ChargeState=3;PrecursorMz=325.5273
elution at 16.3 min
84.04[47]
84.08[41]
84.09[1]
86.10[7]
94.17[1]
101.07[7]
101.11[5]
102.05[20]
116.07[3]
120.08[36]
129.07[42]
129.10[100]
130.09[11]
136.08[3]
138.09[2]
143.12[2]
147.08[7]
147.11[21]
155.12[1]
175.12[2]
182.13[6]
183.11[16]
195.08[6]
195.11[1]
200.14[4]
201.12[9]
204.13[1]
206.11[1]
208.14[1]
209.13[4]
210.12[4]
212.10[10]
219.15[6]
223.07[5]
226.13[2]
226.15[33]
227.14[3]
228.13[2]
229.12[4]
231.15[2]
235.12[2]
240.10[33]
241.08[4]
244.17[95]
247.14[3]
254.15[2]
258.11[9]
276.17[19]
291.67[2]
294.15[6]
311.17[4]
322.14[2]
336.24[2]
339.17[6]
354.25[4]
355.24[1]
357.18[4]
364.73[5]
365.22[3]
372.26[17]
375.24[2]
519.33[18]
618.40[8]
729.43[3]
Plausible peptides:
#1 VEQVFKPK | confident
Monoisotopic mass: 973.5597 Da
Share of listed intensity explained: 68%
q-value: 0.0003
Protein match: Alveolin domain containing intermediate filament IMC1 (ALV1, A0A125YFV7)
Identified fragments:
147.11 y1
244.17 y2
372.26 y3
519.33 y4
618.40 y5
229.12 b2
357.18 b3
129.10 y1-H2O
130.09 y1-NH3
226.15 y2-H2O
227.14 y2-NH3
354.25 y3-H2O
355.24 y3-NH3
729.43 y6-NH3
365.22 y6-NH3^2
339.17 b3-H2O
201.12 a2
375.24 int VFK
84.04 immonium E-H2O
84.08 immonium K-NH3
101.07 immonium Q
101.11 immonium K
102.05 immonium E
120.08 immonium F

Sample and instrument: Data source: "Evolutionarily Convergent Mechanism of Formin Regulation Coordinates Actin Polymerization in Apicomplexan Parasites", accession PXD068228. The sample comes from Toxoplasma gondii ME49. Experimental condition: strain: ME49; extract: in-gel tryptic digest. The peptides come from proteins digested with trypsin. Mass spectrometer used: Orbitrap Eclipse.